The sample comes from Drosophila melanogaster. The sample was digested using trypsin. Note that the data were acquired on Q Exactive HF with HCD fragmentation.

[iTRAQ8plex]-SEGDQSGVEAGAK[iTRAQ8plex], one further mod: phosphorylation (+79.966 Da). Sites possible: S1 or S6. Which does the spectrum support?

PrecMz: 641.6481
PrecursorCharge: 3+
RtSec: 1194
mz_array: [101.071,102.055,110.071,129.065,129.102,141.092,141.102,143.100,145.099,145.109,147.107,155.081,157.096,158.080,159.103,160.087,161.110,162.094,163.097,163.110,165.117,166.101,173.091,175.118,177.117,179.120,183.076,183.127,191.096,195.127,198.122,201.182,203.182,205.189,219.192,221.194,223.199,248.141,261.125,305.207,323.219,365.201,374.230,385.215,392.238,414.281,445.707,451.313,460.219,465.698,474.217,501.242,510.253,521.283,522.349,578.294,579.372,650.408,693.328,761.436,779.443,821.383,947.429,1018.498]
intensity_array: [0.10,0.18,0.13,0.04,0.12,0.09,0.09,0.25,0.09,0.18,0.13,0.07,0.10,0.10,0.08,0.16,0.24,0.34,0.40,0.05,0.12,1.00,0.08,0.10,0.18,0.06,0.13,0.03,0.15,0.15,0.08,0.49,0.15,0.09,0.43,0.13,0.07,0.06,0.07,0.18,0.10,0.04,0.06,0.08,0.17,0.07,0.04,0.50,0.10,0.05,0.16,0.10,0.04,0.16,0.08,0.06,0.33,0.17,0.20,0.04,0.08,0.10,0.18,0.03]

The location is S6: [iTRAQ8plex]-SEGDQS[Phospho]GVEAGAK[iTRAQ8plex]. The modification must be on S6, not on S1, to fit b1 at 392.238, b2 at 521.283 and b4 at 693.328.

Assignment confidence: very strong, 99%
Annotation:
101.071 immonium Q
102.055 immonium E
305.207 whole tag
392.238 b1
451.313 y1
521.283 b2
522.349 y2
578.294 b3
579.372 y3
650.408 y4
693.328 b4
761.436 y5-18
779.443 y5
821.383 b5
947.429 b7-98